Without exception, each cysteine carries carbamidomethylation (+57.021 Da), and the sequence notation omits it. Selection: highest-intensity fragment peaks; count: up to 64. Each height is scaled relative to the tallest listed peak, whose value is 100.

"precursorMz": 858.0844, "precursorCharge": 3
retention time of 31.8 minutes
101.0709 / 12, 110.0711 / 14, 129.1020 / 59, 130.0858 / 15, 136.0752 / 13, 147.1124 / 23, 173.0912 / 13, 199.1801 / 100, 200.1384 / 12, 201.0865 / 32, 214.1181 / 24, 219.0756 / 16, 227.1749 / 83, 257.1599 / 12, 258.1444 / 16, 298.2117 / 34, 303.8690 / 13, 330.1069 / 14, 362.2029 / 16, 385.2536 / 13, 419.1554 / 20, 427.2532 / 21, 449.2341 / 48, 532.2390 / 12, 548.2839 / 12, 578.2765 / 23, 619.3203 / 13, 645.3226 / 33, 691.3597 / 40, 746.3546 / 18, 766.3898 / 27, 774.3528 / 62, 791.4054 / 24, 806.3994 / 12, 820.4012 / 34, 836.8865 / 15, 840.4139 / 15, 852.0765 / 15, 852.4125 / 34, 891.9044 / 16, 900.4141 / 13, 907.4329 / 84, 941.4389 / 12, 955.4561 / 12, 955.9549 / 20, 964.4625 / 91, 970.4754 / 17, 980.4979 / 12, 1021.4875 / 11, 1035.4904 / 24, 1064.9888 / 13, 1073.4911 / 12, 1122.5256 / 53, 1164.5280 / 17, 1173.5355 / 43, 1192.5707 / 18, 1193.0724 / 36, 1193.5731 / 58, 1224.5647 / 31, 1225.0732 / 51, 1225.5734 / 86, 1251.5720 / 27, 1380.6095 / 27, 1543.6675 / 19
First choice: ILAEW(+31.99)KQKYEESQSELESSQK
Certainty: 90%
Formula: C111H174N28O42
Monoisotopic mass: 2571.2340 Da
Error: -1.0 ppm
Explained intensity: 66%
Bonds covered: 17 of 20
Fragment assignments:
- 199.1801: a2
- 964.4625: y16^2
- 907.4329: y8
- 227.1749: b2
- 129.1020: y1-H2O
- 1122.5256: y10
- 449.2341: y4
- 1173.5355: y19^2
- 691.3597: y6
- 852.4125: parent-NH3^3
- 820.4012: y7
- 298.2117: b3
- 645.3226: b5
- 201.0865: internal AE
- 1251.5720: y11
- 1380.6095: y12
- 1035.4904: y9
- 578.2765: y5
- 147.1124: y1
- 427.2532: b4
- 419.1554: internal AEW(+31.99)
- 955.9549: y16-NH3^2
- 1543.6675: y13
- 1164.5280: y19-H2O^2
- 891.9044: y15-NH3^2
- 362.2029: y3
- 258.1444: y2-NH3
- 852.0765: parent-H2O^3
- 130.0858: y1-NH3
- 136.0752: imm Y
- 173.0912: y3-NH3^2
- 385.2536: internal KQK
- 1064.9888: y17-NH3^2
- 900.4141: y15^2
- 941.4389: b15^2
- 101.0709: imm Q
- 955.4561: y16-H2O^2
- 532.2390: internal LAEW(+31.99)
- 257.1599: y2-H2O
- 1073.4911: y17^2

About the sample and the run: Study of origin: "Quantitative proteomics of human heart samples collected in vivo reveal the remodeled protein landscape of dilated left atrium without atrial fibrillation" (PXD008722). Species sampled: Homo sapiens. Conditions of this sample: material: right atrium biopsy; clinical group: mitral valve regurgitation; fraction: 12. Protease: trypsin. Spectra were recorded on Q Exactive using HCD fragmentation.